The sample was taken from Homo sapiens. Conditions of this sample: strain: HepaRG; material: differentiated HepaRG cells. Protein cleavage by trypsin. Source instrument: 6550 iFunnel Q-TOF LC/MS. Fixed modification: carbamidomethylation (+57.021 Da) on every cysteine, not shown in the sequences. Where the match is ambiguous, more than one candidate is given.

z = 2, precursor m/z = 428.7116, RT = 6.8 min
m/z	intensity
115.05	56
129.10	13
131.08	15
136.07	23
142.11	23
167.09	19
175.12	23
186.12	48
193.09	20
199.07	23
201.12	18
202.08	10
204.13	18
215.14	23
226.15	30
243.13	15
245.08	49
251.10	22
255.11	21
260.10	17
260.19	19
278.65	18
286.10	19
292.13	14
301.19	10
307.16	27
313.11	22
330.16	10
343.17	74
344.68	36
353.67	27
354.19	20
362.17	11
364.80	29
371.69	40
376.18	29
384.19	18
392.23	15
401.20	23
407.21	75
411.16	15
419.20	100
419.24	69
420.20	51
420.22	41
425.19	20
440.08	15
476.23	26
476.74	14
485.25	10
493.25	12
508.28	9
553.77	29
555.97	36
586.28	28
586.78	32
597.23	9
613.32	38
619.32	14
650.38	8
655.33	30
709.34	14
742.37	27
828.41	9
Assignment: [Carbamyl]-ASEEHLK - leaning, 75%
Assigned peaks:
b1	115.05
y1-H2O	129.10
b2	202.08
y2	260.19
b3-H2O	313.11
y6^2	371.69
precursor-NH3^2	420.20
y4-H2O	508.28
b5	597.23
y5	655.33
y6	742.37